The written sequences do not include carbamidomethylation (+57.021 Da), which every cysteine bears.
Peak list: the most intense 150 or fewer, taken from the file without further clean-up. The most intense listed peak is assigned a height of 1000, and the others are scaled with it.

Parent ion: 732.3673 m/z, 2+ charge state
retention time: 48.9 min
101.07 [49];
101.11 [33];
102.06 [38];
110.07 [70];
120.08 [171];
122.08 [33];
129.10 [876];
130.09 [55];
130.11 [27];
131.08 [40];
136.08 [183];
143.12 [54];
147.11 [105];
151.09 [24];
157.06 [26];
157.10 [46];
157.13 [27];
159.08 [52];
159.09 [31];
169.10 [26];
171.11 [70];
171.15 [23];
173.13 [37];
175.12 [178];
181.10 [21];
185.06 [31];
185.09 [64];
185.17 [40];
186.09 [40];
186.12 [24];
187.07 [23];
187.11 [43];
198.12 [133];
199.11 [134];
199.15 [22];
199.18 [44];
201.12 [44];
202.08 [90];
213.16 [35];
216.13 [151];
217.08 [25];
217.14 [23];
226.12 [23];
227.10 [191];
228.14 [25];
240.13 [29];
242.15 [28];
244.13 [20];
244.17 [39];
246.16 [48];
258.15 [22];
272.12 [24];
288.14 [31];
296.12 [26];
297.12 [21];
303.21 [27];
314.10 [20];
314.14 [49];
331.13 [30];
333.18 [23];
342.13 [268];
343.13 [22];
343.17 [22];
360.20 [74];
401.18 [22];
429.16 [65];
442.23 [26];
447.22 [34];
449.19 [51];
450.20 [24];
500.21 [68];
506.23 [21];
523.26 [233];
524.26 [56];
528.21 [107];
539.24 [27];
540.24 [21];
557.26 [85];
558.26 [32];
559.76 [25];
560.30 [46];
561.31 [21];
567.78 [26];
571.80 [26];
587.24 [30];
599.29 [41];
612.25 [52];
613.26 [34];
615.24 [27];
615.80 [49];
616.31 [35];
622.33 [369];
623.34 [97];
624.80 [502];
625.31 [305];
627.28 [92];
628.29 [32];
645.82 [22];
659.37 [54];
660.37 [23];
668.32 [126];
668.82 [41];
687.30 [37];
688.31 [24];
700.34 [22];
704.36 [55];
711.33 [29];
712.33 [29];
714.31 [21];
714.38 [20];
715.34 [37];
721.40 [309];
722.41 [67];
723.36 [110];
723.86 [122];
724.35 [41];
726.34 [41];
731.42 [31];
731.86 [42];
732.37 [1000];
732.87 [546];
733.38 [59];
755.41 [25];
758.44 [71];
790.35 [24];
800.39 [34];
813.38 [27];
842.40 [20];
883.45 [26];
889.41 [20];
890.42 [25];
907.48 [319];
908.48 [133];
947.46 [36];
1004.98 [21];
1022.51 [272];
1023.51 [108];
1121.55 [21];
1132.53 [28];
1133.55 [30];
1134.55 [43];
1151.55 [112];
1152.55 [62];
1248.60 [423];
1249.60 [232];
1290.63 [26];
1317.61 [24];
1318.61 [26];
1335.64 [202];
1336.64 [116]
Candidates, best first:
1. KSPEDWVVYNAR, probability 0.99
PTMs: none
Calculated mass: 1462.7205 Da
Error: -0.3 ppm
Intensity explained: 63%
Bonds covered: 11 of 11
Order taken from the database: none
Peak identities:
732.37  precursor^2+
624.80  y10^2+
1248.60  y10
622.33  y5
907.48  y7
721.40  y6
625.31  y10^2+ isotope
1022.51  y8
342.13  PED internal
523.26  y4
1249.60  y10 isotope
1335.64  y11
227.10  PE internal
136.08  Y immonium
175.12  y1
216.13  b2
199.11  b2-NH3
908.48  y7 isotope
198.12  b2-H2O
668.32  y11^2+
723.86  precursor-NH3^2+
1336.64  y11 isotope
1151.55  y9
723.36  precursor-H2O^2+
1023.51  y8 isotope
528.21  PEDW internal
623.34  y5 isotope
627.28  PEDWV internal
557.26  b5
360.20  y3
722.41  y6 isotope
429.16  SPED internal
185.09  SP internal
1152.55  y9 isotope
524.26  y4 isotope
615.80  y10-H2O^2+
314.14  SPE internal
246.16  y2
157.10  SP-CO internal
668.82  y11^2+ isotope
726.34  PEDWVV internal
186.09  NA internal
102.06  E immonium
616.31  y10-H2O^2+ isotope
101.11  a1
558.26  b5 isotope
159.09  W immonium
1133.55  y9-H2O
539.24  b5-H2O
442.23  b4
296.12  SPE-H2O internal
1318.61  y11-NH3
217.14  b2 isotope
171.15  VV-CO internal
343.17  y3-NH3
199.15  VV internal
401.18  DWV internal
506.23  y4-NH3
842.40  b7

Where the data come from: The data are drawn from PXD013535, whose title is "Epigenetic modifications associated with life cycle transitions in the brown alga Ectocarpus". The sample was prepared from Ectocarpus siliculosus. Conditions of this sample: strain: Ec32; material: histones from isolated nuclei; extract: acid-extracted histones, SDS-PAGE gel band, protease digest. Enzyme used for proteolysis: trypsin. Measured on Q Exactive HF-X (HCD).